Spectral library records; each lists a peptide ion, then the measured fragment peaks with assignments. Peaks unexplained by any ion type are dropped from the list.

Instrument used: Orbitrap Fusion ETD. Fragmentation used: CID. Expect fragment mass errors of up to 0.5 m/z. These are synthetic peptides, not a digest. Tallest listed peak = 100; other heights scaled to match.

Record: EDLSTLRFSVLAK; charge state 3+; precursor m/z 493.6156
312.1 14 y8^3+
331.2 13 y3
332.7 4 y6^2+
340.1 24 b3-18
399.3 42 b7-18^2+
410.9 32 y7^2+
412.4 20 y4-18 or y11^3+
427.2 23 b4-18
428.2 4 b4-18 isotope
430.3 11 y4
467.5 55 y8^2+
481.8 88 b8^2+
517.8 84 y9^2+
561.3 100 y10^2+
618.1 20 y11^2+
664.4 28 y6
665.4 8 y6 isotope
797.4 6 b7-18
Match probability: 99%

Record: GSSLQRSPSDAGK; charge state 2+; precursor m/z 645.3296
275.2 43 y3
390.2 5 y4
529.8 8 y10^2+
556.3 7 y6-18
573.4 13 y11^2+
574.3 24 y6
629.4 15 b6
636.2 72 prec-18^2+
661.3 12 y7
716.4 19 b7
717.4 5 b7 isotope
817.4 13 y8
818.4 7 y8 isotope
900.5 8 b9
945.5 9 y9
997.4 5 b10-18
1015.5 100 b10
1016.5 36 b10 isotope
1086.5 31 b11
1087.5 10 b11 isotope
1143.6 24 b12
1144.5 9 b12 isotope
Match probability: 99%